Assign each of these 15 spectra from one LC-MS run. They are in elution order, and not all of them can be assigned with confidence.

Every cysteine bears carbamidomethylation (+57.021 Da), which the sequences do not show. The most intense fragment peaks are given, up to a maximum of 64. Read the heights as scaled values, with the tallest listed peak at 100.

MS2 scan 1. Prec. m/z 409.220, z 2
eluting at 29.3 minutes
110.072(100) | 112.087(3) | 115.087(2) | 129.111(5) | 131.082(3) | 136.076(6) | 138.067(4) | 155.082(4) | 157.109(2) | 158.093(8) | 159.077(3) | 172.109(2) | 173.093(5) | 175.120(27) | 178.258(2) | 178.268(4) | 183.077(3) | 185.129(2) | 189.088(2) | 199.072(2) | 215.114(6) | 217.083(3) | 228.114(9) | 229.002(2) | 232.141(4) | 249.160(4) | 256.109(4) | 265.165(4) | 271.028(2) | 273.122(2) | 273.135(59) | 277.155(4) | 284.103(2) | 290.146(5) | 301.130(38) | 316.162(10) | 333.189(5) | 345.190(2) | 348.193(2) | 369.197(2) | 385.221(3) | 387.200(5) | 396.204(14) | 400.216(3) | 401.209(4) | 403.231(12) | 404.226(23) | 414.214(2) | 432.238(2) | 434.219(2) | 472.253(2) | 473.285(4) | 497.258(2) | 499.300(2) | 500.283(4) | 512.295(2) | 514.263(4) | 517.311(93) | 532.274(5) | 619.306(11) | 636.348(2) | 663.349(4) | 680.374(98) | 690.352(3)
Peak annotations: y1 175.120 | y2 232.141 | y3 333.189 | y4 404.226 | y5 517.311 | y6 680.374 | b2 301.130 | b3 414.214 | y1-18 157.109 | y1-17 158.093 | y2-17 215.114 | y3-17 316.162 | y4-17 387.200 | y5-18 499.300 | y5-17 500.283 | y6-17 663.349 | b3-18 396.204 | a2 273.135 | p-18^2 400.216 | internal-TG-28 131.082 | internal-AT-18 155.082 | internal-TG 159.077 | internal-AT 173.093 | internal-LA 185.129 | internal-YL-28 249.160 | internal-YL 277.155 | internal-YLA 348.193 | immonium H 110.072 | immonium R-17 112.087 | immonium Y 136.076
Match: HYLATGR
Confidence in the match: 0.80
Close rivals: HYIATGR 0.15
Mass alone cannot separate the I and L versions.
Observed mass: 816.425 Da

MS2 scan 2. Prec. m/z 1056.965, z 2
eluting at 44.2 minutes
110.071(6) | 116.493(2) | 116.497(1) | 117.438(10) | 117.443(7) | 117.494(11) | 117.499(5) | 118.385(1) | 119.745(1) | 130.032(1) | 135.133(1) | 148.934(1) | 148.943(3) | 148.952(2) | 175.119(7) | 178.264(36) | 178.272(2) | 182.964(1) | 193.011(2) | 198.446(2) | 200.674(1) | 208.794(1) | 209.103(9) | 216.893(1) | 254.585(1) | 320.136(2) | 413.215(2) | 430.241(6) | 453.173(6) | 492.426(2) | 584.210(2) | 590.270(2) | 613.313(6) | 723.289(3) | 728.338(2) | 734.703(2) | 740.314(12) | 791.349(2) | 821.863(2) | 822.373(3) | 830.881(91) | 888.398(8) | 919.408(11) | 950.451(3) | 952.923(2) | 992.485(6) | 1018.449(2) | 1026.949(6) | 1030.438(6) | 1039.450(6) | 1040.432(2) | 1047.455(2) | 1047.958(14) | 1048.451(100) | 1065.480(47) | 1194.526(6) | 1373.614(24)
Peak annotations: y1 175.119 | y4 430.241 | y5 590.270 | y7 791.349 | y8 919.408 | y9 1048.451 | y12 1373.614 | y14^2 830.881 | y15^2 888.398 | y16^2 952.923 | b2 209.103 | b4 453.173 | b5 584.210 | b6 740.314 | b8 950.451 | b9 1065.480 | b10 1194.526 | y4-17 413.215 | y9-18 1030.438 | y14-17^2 822.373 | b3-18 320.136 | b6-17 723.289 | p-18^2 1047.958 | immonium H 110.071
Match: HAEDMRPLDEQSNCPASR
Confidence in the match: 0.99
Matched intensity: 74%; Bond coverage: 12 of 17; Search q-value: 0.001; From protein: Queuine tRNA-ribosyltransferase (tgt, Q2K8D5); Protein positions: 294-311; Observed mass: 2111.915 Da; Order not fixed by the main ion series: H1-A2, P7-L8, S12-N13, P15-S17

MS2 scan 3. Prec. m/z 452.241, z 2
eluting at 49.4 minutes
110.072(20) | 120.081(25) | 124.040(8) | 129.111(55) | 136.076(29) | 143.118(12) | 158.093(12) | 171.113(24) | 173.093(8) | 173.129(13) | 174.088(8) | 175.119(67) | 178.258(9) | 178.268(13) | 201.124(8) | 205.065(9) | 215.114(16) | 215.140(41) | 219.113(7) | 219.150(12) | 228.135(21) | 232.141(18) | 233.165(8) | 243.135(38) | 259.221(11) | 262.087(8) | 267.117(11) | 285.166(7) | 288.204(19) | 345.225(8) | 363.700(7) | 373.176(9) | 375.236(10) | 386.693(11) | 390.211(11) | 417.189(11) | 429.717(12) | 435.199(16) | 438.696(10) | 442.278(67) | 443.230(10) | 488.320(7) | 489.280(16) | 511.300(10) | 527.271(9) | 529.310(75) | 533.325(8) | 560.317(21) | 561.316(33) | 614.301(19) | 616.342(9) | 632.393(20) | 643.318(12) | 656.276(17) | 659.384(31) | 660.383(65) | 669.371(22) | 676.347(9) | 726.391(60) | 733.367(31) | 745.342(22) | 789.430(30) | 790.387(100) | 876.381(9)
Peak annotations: y1 175.119 | y2 232.141 | y3 345.225 | y4 442.278 | y5 529.310 | y6 676.347 | y7 733.367 | y8 790.387 | b2 171.113 | b3 228.135 | y1-17 158.093 | y2-17 215.114 | y5-18 511.300 | y7-64 669.371 | y8-64 726.391 | y8-18^2 386.693 | a2 143.118 | internal-GGM(+15.99) 262.087
Match: LGGM(+15.99)SPLGR
Confidence in the match: 0.50
Close rivals: IGGM(+15.99)SPLGR 0.50
Mass alone cannot separate the I and L versions.
Observed mass: 902.467 Da

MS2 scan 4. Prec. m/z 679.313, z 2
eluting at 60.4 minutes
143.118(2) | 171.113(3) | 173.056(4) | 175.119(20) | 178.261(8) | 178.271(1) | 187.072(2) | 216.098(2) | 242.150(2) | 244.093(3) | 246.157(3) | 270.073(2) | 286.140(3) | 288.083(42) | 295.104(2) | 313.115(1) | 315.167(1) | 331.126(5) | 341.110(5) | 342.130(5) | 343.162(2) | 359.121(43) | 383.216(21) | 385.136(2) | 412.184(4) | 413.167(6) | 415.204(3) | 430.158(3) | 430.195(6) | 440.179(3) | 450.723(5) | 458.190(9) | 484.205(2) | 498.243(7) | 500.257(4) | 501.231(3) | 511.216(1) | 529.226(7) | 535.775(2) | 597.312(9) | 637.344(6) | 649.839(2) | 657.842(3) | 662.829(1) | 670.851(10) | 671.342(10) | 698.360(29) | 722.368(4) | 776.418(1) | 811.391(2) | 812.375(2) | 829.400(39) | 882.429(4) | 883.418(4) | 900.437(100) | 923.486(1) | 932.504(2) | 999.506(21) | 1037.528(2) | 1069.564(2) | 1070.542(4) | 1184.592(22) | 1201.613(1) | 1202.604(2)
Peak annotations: y1 175.119 | y2 246.157 | y3 383.216 | y4 498.243 | y5 597.312 | y6 698.360 | y7 829.400 | y7^2 415.204 | y8 900.437 | y8^2 450.723 | y9 999.506 | y9^2 500.257 | y10 1070.542 | y10^2 535.775 | b2 173.056 | b3 288.083 | b4 359.121 | b5 458.190 | b6 529.226 | y7-18 811.391 | y7-17 812.375 | y8-18 882.429 | y8-17 883.418 | b3-18 270.073 | b4-18 341.110 | b5-18 440.179 | b6-18 511.216 | a4 331.126 | a5 430.195 | a6 501.231 | internal-AV-28 143.118 | internal-AV 171.113 | internal-DA 187.072 | internal-AVA 242.150 | internal-GDA 244.093 | internal-DAV 286.140 | internal-GDAV 343.162
Match: DGDAVAMTVDHAR
Confidence in the match: 0.99
Matched intensity: 80%; Bond coverage: 11 of 12; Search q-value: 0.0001; From protein: Alanine--tRNA ligase (alaS, Q2K7T4); Protein positions: 542-554; Observed mass: 1356.611 Da; Order not fixed by the main ion series: D1-G2

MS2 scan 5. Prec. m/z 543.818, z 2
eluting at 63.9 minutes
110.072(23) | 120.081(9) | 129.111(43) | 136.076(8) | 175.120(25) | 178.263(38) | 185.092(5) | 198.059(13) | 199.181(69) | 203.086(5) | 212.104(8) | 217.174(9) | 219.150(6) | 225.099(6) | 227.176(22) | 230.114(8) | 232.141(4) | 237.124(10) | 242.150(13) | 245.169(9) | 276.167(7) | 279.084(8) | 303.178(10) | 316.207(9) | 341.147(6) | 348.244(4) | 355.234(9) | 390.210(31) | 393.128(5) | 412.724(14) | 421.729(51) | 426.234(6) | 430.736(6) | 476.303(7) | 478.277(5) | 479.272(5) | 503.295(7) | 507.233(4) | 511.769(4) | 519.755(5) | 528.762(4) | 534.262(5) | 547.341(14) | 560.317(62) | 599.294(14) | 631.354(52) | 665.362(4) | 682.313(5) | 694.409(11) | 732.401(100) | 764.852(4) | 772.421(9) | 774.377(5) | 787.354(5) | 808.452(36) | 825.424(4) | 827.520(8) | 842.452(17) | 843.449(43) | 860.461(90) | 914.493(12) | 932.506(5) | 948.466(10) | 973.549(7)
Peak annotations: y1 175.120 | y2 276.167 | y3 390.210 | y4 503.295 | y5 560.317 | y6 631.354 | y7 732.401 | y8 860.461 | y8^2 430.736 | y9 973.549 | b2 227.176 | b3 355.234 | y8-18 842.452 | y8-18^2 421.729 | a2 199.181 | internal-QT-18 212.104 | internal-QT 230.114 | internal-LQ 242.150
Match: LLQTAGINTR
Confidence in the match: 0.99
Matched intensity: 55%; Bond coverage: 9 of 9; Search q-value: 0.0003; From protein: Cystathionine beta-lyase protein (metC, Q2K901); Protein positions: 7-16; Observed mass: 1085.621 Da; Order not fixed by the main ion series: none

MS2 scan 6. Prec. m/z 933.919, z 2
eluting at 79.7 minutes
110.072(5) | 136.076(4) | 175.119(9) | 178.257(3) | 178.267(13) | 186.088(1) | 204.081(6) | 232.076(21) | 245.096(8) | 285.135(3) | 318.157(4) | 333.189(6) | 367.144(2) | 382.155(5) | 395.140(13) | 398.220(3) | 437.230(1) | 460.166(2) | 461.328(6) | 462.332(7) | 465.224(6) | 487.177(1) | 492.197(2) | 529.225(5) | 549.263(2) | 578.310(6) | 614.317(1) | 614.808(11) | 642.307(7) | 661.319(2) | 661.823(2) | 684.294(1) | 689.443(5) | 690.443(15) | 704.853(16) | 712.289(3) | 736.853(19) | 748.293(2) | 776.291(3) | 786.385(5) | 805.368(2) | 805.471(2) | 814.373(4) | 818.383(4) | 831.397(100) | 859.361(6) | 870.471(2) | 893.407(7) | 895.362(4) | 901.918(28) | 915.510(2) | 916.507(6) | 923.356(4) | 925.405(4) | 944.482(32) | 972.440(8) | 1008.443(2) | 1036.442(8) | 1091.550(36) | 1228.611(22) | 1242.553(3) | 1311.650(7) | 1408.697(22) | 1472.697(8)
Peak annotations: y1 175.119 | y3 333.189 | y5 549.263 | y8 831.397 | y9 944.482 | y10 1091.550 | y11 1228.611 | y11^2 614.808 | y13 1472.697 | y13^2 736.853 | y14^2 818.383 | b2 232.076 | b3 395.140 | b4 492.197 | b6 776.291 | b7 923.356 | b8 1036.442 | y8-17 814.373 | y12-64 1311.650 | y13-64 1408.697 | y13-64^2 704.853 | y14-64^2 786.385 | b6-64 712.289 | b7-64 859.361 | b8-64 972.440 | a2 204.081 | a3 367.144 | a6 748.293 | a7 895.362 | a8 1008.443 | p-64^2 901.918 | p-17^2 925.405 | internal-NA 186.088 | internal-PM(+15.99) 245.096 | internal-HF 285.135 | internal-PM(+15.99)H 382.155 | internal-HFI 398.220 | internal-PM(+15.99)HF 529.225 | internal-PM(+15.99)HFI 642.307 | immonium H 110.072 | immonium Y 136.076
Match: CAYPM(+15.99)HFIPNASETGR
Confidence in the match: 0.99
Matched intensity: 82%; Bond coverage: 10 of 15; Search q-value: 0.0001; From protein: Phosphoenolpyruvate carboxykinase (ATP) (pckA, Q2KE66); Protein positions: 323-338; Observed mass: 1865.823 Da; Order not fixed by the main ion series: C1-A2, P9-A11, S12-E13, T14-G15

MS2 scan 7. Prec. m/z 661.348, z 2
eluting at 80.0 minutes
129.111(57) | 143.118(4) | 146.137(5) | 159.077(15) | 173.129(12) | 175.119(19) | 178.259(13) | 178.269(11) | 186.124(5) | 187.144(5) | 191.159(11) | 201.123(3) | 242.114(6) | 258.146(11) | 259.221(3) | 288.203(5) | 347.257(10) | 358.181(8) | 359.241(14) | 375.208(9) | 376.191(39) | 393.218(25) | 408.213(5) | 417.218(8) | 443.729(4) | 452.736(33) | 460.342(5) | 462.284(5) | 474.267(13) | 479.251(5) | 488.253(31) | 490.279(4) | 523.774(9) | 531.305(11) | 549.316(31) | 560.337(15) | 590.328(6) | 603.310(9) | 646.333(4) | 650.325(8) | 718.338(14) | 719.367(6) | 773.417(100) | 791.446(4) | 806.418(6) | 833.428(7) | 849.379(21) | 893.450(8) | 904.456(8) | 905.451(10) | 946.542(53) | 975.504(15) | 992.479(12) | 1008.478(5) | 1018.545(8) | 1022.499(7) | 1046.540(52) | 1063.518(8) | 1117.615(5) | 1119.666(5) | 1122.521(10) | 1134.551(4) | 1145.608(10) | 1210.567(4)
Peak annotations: b5 531.305 | b8 833.428 | b8^2 417.218 | b9^2 452.736 | b10 975.504 | b10^2 488.253 | b11 1046.540 | b11^2 523.774 | b12 1145.608 | y2-18 159.077 | y3-18 258.146 | b8-18^2 408.213 | b9-18^2 443.729 | b10-18^2 479.251 | a11 1018.545 | a12 1117.615
Match: RFGGLSSQAAAVGT
Confidence in the match: 0.90
Matched intensity: 26%; Bond coverage: 6 of 13; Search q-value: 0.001; From protein: Isoprenyl transferase (uppS, Q2K8Y3); Protein positions: 202-215; Observed mass: 1320.681 Da; Order not fixed by the main ion series: R1-L5, S6-Q8, G13-T14

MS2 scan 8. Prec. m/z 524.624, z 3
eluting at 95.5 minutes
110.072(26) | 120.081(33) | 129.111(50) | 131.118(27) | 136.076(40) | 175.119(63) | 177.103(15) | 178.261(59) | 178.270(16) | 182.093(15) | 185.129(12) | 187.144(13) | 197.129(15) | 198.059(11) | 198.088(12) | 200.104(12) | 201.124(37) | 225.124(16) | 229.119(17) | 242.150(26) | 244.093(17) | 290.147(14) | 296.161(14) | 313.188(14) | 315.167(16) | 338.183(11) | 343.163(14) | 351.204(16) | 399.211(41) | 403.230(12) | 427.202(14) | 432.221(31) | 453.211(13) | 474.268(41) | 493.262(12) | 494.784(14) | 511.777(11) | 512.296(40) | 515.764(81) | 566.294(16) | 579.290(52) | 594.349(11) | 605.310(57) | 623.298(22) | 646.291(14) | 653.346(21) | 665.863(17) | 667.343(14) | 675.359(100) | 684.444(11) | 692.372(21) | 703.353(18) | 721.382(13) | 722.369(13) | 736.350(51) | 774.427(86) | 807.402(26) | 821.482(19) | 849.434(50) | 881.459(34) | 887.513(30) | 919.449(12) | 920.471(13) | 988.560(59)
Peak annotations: y1 175.119 | y3 399.211 | y4 512.296 | y5 675.359 | y5^2 338.183 | y6 774.427 | y7 887.513 | y8 988.560 | y8^2 494.784 | y12^2 665.863 | b2 242.150 | y13-17^2 721.382 | b2-17 225.124 | b6-18 566.294 | b7-18 667.343 | internal-GEG 244.093 | internal-GEGV 343.163 | immonium H 110.072 | immonium Y 136.076
Match: LQGEGVTIVYISHR
Confidence in the match: 0.99
Matched intensity: 37%; Bond coverage: 8 of 13; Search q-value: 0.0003; From protein: Probable sugar ABC transporter, ATP-binding protein (RHE_CH00491, Q2KCX4); Protein positions: 211-224; Observed mass: 1570.850 Da; Order not fixed by the main ion series: L1-Q2, G3-V6, S12-H13
Looks chimeric with: QALMMAIDR/2 at m/z 524.77, with b2 200.104 | y2 290.147 | b3 313.188 | y3 403.230 | y4 474.268 | y5 605.310 | y6 736.350 | y7 849.434 | y8 920.471

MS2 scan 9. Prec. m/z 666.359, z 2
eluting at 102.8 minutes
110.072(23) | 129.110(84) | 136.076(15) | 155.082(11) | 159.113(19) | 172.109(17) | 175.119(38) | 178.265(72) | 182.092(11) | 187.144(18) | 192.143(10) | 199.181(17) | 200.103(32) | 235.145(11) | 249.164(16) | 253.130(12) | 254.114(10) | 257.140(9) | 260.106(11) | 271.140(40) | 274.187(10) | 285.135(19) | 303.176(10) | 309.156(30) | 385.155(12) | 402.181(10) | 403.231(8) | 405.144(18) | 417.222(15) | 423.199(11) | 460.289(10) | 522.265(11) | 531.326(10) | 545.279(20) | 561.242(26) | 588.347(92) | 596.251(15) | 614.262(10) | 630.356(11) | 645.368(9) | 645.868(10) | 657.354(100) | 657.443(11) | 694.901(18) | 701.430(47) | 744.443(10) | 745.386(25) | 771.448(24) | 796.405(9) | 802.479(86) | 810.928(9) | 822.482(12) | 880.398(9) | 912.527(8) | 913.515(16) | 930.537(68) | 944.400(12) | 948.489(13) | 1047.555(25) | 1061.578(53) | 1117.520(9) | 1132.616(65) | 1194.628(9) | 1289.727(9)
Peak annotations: y1 175.119 | y4 460.289 | y5 531.326 | y6 588.347 | y7 701.430 | y8 802.479 | y9 930.537 | y10 1061.578 | y11 1132.616 | b2 200.103 | b3 271.140 | b4 402.181 | y9-18 912.527 | y9-17 913.515 | b2-18 182.092 | b3-18 253.130 | b3-17 254.114 | b4-17 385.155 | b6-17 614.262 | a2 172.109 | p-18^2 657.354 | internal-MQ 260.106
Match: QAAMQTIGAALTR
Confidence in the match: 0.99
Matched intensity: 51%; Bond coverage: 9 of 12; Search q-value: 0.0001; From protein: Medium/long-chain acyl-CoA thioesterase YigI (RHE_CH00299, Q2KDG5); Protein positions: 20-32; Observed mass: 1330.703 Da; Order not fixed by the main ion series: Q1-A2, A10-T12

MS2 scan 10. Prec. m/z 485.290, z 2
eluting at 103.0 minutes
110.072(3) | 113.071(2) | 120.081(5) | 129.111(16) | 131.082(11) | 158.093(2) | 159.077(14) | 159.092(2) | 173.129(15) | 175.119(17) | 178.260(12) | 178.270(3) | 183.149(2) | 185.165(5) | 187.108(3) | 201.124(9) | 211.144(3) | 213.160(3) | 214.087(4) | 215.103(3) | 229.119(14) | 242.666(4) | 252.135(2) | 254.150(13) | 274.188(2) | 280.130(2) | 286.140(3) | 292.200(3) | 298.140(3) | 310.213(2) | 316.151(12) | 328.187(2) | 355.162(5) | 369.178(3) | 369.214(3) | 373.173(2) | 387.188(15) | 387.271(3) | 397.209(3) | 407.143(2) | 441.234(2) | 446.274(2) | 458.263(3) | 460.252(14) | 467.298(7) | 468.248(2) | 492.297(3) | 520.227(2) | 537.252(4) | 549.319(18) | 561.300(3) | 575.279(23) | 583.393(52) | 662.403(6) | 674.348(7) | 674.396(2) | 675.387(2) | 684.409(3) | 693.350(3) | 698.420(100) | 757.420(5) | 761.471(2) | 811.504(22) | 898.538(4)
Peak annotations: y1 175.119 | y2 274.188 | y3 387.271 | y4^2 242.666 | y5 583.393 | y5^2 292.200 | y6 698.420 | y7 811.504 | y8 898.538 | b2 159.077 | b4 387.188 | y1-17 158.093 | y4-17 467.298 | b3-18 254.150 | b4-18 369.178 | b5-18 468.248 | a2 131.082 | internal-SI-28 173.129 | internal-PL-28 183.149 | internal-LV-28 185.165 | internal-DV-28 187.108 | internal-SI 201.124 | internal-PL 211.144 | internal-LV 213.160 | internal-DV 215.103 | internal-ID 229.119 | internal-SID-18 298.140 | internal-VPL 310.213 | internal-SID 316.151 | internal-IDV 328.187
Match: ASIDVPLVR
Confidence in the match: 0.99
Matched intensity: 67%; Bond coverage: 8 of 8; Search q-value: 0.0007; From protein: Lipopolysaccharide biosynthesis protein (SAM-dependent methyltransferase protein) (nlpE1, Q2KC54); Protein positions: 130-138; Observed mass: 968.565 Da; Order not fixed by the main ion series: none

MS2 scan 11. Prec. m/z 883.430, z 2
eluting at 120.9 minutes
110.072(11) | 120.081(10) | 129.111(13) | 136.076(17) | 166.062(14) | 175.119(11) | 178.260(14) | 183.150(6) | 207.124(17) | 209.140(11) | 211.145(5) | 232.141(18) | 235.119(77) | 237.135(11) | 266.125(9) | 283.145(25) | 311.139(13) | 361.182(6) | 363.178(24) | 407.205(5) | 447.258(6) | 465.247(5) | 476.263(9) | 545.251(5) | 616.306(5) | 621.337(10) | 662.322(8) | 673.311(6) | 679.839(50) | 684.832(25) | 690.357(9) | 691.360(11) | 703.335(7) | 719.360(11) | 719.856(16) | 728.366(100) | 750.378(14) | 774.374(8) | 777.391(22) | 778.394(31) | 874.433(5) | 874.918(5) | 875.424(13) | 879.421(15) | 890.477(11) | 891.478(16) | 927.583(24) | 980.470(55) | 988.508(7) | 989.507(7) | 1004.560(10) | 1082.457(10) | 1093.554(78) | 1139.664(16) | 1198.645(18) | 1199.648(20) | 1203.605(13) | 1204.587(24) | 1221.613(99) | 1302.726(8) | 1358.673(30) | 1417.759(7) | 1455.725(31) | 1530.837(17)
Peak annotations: y1 175.119 | y2 232.141 | y3 361.182 | y5 621.337 | y6 750.378 | y7 879.421 | y8 980.470 | y9 1093.554 | y10 1221.613 | y11 1358.673 | y11^2 679.839 | y12 1455.725 | y12^2 728.366 | b2 311.139 | b4 545.251 | b5 673.311 | y10-18 1203.605 | y10-17 1204.587 | y12-18^2 719.360 | y12-17^2 719.856 | a2 283.145 | p-18^2 874.433 | p-17^2 874.918 | internal-PH-28 207.124 | internal-PH 235.119 | internal-HQ 266.125 | internal-PHQ 363.178 | internal-PHQL 476.263 | immonium H 110.072 | immonium F 120.081 | immonium Y 136.076
Match: FYPHQLTEEFIEGR
Confidence in the match: 0.99
Matched intensity: 67%; Bond coverage: 11 of 13; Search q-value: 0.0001; From protein: Sarcosine dehydrogenase protein (RHE_PE00084, Q2K078); Protein positions: 400-413; Observed mass: 1764.845 Da; Order not fixed by the main ion series: F1-Y2, F10-I11

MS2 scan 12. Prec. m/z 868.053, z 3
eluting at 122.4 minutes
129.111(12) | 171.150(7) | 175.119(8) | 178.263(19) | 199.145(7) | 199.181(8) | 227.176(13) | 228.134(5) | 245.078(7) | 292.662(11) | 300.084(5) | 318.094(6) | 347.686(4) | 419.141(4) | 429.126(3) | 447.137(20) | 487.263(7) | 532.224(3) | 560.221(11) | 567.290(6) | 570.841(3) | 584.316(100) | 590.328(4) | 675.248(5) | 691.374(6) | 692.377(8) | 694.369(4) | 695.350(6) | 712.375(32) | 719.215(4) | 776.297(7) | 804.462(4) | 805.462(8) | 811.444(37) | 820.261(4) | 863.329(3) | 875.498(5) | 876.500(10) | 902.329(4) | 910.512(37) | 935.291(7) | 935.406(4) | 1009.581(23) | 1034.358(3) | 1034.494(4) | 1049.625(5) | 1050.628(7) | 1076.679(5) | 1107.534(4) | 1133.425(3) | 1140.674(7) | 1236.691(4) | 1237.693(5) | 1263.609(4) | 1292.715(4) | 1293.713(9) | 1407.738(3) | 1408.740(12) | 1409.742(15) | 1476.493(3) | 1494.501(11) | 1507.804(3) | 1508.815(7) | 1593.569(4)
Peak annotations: y1 175.119 | y4 487.263 | y5 584.316 | y5^2 292.662 | y6 712.375 | y7 811.444 | y8 910.512 | y9 1009.581 | b3 318.094 | b4 447.137 | b5 560.221 | b6 675.248 | b7 776.297 | b8 863.329 | b14 1494.501 | b15 1593.569 | y5-17 567.290 | y6-18 694.369 | y6-17 695.350 | y6-18^2 347.686 | b3-18 300.084 | b4-18 429.126 | b14-18 1476.493 | a4 419.141 | a5 532.224 | internal-VV-28 171.150 | internal-VV 199.145 | internal-VQ 228.134 | internal-DE 245.078
Match: DSDEIDTSDNDGDDVVVVQPPQSR
Confidence in the match: 0.99
Matched intensity: 63%; Bond coverage: 14 of 23; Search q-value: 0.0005; From protein: Hypothetical conserved protein (RHE_CH03754, Q2K3T3); Protein positions: 120-143; Observed mass: 2601.137 Da; Order not fixed by the main ion series: D1-D3, D9-D14, P21-S23

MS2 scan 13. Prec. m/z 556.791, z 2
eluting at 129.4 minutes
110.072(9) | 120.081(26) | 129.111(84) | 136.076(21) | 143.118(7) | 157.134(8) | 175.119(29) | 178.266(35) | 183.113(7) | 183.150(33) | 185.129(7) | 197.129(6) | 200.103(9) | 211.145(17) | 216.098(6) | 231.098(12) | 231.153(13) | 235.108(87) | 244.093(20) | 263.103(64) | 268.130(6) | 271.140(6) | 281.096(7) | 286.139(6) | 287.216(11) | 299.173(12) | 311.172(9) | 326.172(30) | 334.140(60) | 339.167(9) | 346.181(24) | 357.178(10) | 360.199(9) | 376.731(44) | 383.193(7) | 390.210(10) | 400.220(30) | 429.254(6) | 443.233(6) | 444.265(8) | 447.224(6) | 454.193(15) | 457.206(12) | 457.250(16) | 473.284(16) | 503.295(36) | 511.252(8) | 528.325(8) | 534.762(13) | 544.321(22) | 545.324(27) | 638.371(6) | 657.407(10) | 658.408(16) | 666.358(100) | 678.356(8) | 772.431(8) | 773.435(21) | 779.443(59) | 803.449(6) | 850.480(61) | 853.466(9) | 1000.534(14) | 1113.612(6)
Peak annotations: y1 175.119 | y3 390.210 | y4 503.295 | y5 666.358 | y6 779.443 | y7 850.480 | b2 263.103 | b3 334.140 | b4 447.224 | a2 235.108 | internal-AL-28 157.134 | internal-AL 185.129 | internal-QS 216.098 | immonium F 120.081 | immonium Y 136.076
Match: DFALYLQSR
Confidence in the match: 0.99
Matched intensity: 44%; Bond coverage: 6 of 8; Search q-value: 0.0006; From protein: Serine acetyltransferase (cysE1, Q2K8Z7); Protein positions: 140-148; Observed mass: 1111.567 Da; Order not fixed by the main ion series: D1-F2, Q7-S8

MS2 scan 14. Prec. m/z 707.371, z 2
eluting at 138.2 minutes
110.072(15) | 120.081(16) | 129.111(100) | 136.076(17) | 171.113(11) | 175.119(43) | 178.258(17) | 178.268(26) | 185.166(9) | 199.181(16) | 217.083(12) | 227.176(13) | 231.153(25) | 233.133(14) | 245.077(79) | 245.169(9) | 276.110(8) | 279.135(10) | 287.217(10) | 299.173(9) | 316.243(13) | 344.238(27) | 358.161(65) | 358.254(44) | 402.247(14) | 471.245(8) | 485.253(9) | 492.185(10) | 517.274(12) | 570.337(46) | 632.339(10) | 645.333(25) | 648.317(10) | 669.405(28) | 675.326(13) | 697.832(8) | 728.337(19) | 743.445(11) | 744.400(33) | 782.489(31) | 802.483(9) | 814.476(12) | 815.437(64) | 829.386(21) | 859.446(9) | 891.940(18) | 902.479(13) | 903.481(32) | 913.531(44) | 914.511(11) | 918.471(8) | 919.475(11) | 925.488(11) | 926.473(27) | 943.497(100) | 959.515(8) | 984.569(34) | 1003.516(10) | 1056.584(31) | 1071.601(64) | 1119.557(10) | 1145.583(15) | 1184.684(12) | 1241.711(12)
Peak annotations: y1 175.119 | y3 402.247 | y4 517.274 | y5 645.333 | y6 744.400 | y7 815.437 | y8 943.497 | y9 1056.584 | b2 245.077 | b3 358.161 | b4 471.245 | y8-18 925.488 | y8-17 926.473 | a2 217.083 | internal-QAV 299.173
Match: DELIQAVQDNLR
Confidence in the match: 0.99
Matched intensity: 36%; Bond coverage: 9 of 11; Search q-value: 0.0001; From protein: Probable oxidoreductase protein, aldo-keto aldolase family (RHE_PC00204, Q2K1P9); Protein positions: 106-117; Observed mass: 1412.727 Da; Order not fixed by the main ion series: D1-E2, N10-L11

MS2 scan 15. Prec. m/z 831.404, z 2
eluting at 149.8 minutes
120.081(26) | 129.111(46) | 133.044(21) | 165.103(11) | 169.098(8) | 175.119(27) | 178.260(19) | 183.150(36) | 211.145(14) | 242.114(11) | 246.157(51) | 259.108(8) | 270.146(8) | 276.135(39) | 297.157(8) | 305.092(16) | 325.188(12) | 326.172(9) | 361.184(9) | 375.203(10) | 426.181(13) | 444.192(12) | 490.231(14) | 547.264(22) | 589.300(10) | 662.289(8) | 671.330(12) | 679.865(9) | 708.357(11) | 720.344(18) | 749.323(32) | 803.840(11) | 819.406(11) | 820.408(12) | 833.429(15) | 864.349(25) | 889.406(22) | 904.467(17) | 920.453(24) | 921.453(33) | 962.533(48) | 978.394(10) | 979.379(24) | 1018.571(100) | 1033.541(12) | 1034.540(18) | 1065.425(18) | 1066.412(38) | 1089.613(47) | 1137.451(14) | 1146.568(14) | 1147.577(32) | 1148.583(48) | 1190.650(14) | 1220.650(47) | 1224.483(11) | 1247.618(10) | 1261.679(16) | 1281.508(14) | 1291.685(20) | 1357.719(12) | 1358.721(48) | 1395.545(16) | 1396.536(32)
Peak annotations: y1 175.119 | y7 819.406 | y8 920.453 | y9 1033.541 | y10 1147.577 | y12 1357.719 | b3 305.092 | immonium C(cam) 133.044
Match: SGCPINLTMEVLGDR
Confidence in the match: 0.90
Matched intensity: 11%; Bond coverage: 6 of 14; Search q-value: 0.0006; From protein: Hypothetical conserved protein (RHE_CH02578, Q2K734); Protein positions: 7-21; Observed mass: 1660.793 Da; Order not fixed by the main ion series: S1-C3, P4-I5, M9-D14

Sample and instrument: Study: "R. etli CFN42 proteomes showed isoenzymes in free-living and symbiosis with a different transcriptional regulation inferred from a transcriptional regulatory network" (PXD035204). Organism: Rhizobium etli CFN 42. Recorded for this sample: strain: CFN42; material: free-living cells; setting: free-living culture; time: 6 h growth; medium: minimal medium with ammonium chloride and succinate. Proteins were digested with trypsin. MS instrument: LTQ | fragmentation: HCD.